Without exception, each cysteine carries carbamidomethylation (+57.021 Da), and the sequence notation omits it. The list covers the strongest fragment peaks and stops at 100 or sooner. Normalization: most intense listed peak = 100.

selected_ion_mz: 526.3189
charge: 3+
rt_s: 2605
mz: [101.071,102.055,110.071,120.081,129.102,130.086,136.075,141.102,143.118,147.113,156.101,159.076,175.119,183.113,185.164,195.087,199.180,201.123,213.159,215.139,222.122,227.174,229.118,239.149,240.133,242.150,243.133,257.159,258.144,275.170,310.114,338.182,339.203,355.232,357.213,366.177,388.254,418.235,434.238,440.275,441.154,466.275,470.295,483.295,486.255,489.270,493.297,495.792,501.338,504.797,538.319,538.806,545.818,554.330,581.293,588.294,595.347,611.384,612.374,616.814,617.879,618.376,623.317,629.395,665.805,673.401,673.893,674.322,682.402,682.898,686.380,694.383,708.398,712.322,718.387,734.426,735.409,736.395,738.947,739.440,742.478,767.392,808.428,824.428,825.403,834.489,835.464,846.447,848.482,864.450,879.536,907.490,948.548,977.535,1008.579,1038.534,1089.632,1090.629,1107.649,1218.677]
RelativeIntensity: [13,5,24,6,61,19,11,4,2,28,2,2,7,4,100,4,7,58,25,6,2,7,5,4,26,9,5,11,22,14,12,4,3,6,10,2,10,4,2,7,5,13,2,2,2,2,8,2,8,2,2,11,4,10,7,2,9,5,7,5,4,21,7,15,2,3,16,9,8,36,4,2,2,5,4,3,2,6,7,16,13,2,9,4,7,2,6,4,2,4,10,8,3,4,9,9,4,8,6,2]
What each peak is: imm(Q) (101.071) | imm(E) (102.055) | imm(H) (110.071) | y1-18 (129.102) | y1-17 (130.086) | y1 (147.113) | a2 (185.164) | internal-LL-28 (199.180) | internal-VQ[Deamidated]-28 (201.123) | b2 (213.159) | internal-IE-28 (215.139) | internal-LL (227.174) | internal-VQ[Deamidated] (229.118) | internal-IQ (242.150) | internal-IE (243.133) | y2-18 (257.159) | y2-17 (258.144) | y2 (275.170) | internal-EKV-18 (339.203) | internal-IQL (355.232) | internal-EKV (357.213) | internal-VQ[Deamidated]H (366.177) | y3 (388.254) | b7(2+) (418.235) | y7(2+) (440.275) | b4 (470.295) | internal-QLLQ (483.295) | internal-EKVQ[Deamidated] (486.255) | y12(3+) (493.297) | y4 (501.338) | y8(2+) (504.797) | b9(2+) (538.806) | y9-17(2+) (545.818) | y9(2+) (554.330) | b10(2+) (595.347) | y5-17 (612.374) | y10(2+) (618.376) | y5 (629.395) | y11-18(2+) (673.893) | y11(2+) (682.898) | y12(2+) (739.440) | y6 (742.478) | b7 (835.464) | y7 (879.536) | b8 (948.548) | y8 (1008.579) | y9-17 (1090.629) | y9 (1107.649)
Best match: VIEKVQ[Deamidated]HIQLLQK, probability 99%
Formula: C72H125N19O20
Calculated monoisotopic mass: 1575.9348 Da
Protein: Fibrinogen alpha chain (FGA, P02671)
Residues: 145-157
Neutral mass: 1575.935 Da
Residues the ladder does not order: none

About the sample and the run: Origin (species): Homo sapiens. Cleaved with trypsin. Fragmentation = HCD.